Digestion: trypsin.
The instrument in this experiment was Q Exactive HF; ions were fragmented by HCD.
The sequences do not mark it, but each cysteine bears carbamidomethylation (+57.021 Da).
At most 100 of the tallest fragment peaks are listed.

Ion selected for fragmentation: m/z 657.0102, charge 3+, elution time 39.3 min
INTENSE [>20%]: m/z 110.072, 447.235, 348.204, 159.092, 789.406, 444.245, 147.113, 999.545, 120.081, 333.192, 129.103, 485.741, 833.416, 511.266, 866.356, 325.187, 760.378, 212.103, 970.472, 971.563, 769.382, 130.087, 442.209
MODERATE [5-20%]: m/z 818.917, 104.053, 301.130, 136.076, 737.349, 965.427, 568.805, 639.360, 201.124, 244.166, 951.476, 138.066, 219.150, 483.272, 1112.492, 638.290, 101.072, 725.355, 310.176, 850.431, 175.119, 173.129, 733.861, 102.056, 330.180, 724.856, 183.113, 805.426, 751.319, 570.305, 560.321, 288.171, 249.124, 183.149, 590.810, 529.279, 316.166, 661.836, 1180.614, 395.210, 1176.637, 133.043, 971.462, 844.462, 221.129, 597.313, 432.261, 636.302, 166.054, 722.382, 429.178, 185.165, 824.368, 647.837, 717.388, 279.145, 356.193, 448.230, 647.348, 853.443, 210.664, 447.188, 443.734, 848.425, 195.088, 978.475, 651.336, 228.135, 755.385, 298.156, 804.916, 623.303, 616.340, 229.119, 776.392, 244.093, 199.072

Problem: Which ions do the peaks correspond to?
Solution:
| m/z | ion |
|---|---|
| 101.072 | a1+ |
| 102.056 | immonium E |
| 104.053 | immonium M |
| 110.072 | immonium H |
| 129.103 | y1-H2O+ |
| 130.087 | y1-NH3+ |
| 136.076 | immonium Y |
| 147.113 | y1+ |
| 159.092 | immonium W |
| 195.088 | internal HG |
| 244.093 | internal GEG |
| 316.166 | y2-NH3+ |
| 333.192 | y2+ |
| 348.204 | internal PIH |
| 395.210 | b6++ |
| 432.261 | y3+ |
| 443.734 | b7++ |
| 448.230 | b3+ |
| 485.741 | y9++ |
| 568.805 | b9++ |
| 590.810 | y11++ |
| 597.313 | b10++ |
| 647.348 | y6+ |
| 651.336 | parent-NH3+++ |
| 661.836 | b11++ |
| 724.856 | b13-H2O++ |
| 725.355 | b13-NH3++ |
| 733.861 | b13++ |
| 760.378 | b14-H2O++ |
| 769.382 | b14++ |
| 776.392 | y7+ |
| 789.406 | b6+ |
| 818.917 | b15++ |
| 833.416 | y8+ |
| 970.472 | y9+ |
| 999.545 | b8+ |
| 1180.614 | y11+ |

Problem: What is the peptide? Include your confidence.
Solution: QRYPIMPIHGEGSAVWK [99%]

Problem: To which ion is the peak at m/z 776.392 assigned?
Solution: Peak at m/z 776.392, assigned y7+: the last 7 residues (EGSAVWK), charge 1+.

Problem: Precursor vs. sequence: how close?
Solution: The calculated m/z equals 657.0086; accordingly, the error equals +2.4 ppm.

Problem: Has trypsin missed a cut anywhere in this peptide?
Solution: Cleavage did not occur after R2; the total is 1.